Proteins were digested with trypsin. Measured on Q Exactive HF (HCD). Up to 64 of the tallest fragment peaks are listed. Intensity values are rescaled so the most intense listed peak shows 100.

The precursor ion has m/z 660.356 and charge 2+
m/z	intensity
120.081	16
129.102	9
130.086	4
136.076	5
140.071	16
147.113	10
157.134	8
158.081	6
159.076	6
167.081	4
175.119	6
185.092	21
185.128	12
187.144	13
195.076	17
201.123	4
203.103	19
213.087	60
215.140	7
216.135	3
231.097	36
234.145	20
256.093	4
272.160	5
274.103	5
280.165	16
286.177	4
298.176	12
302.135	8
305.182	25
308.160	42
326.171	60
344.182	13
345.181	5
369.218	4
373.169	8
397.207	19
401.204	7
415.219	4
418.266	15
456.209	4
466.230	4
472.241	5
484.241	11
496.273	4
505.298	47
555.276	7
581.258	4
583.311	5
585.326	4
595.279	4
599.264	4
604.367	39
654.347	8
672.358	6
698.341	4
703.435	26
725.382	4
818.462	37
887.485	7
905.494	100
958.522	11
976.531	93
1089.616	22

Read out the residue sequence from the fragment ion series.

The precursor appears at m/z 660.356 with charge 2+; its neutral mass is 1318.697 Da.

y-ion series, C-terminus onward, starting at 19.018 (water plus a proton):
y1 147.113: +128.095 = K
y2 234.145: +87.032 = S
y3 305.182: +71.037 = A
y4 418.266: +113.084 = L/I
y5 505.298: +87.032 = S
y6 604.367: +99.069 = V
y7 703.435: +99.068 = V
y8 818.462: +115.027 = D
y9 905.494: +87.032 = S
y10 976.531: +71.037 = A
y11 1089.616: +113.085 = L/I
MH+ minus the last y ion: 230.09 = maybe E + T; order not shown

With a proton (1.007) as the starting point, the b ladder from the N-terminus reads:
b2 231.097: +230.090 = maybe E + T, or M + V; order not shown
b3 344.182: +113.085 = L/I
b4 415.219: +71.037 = A

These singly charged ions give only part of the sequence: [gap 230.090]LASDVVSLASK. L = Leu or Ile.

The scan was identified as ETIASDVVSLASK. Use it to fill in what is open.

ET accounts for the 230.090 gap (calc. 230.090).
Total: 1318.698 Da calculated, 1318.697 Da from the precursor.

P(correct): 0.99
Interpreted peaks:
905.494: y9
976.531: y10
213.087: b2-H2O
326.171: b3-H2O
505.298: y5
604.367: y6
818.462: y8
231.097: b2
703.435: y7
305.182: y3
1089.616: y11
234.145: y2
203.103: a2
397.207: b4-H2O
418.266: y4
344.182: b3
187.144: int TI-CO
185.128: int IA
958.522: y10-H2O
484.241: b5-H2O
147.113: y1
129.102: y1-H2O
157.134: int IA-CO
302.135: int SDV
373.169: int ASDV
887.485: y9-H2O
401.204: int SDVV
215.140: int TI
159.076: int AS
274.103: int ASD
272.160: int IAS
599.264: b6-H2O
130.086: y1-NH3
286.177: int TIA
201.123: int SL
256.093: int ASD-H2O
698.341: b7-H2O
415.219: b4
216.135: y2-H2O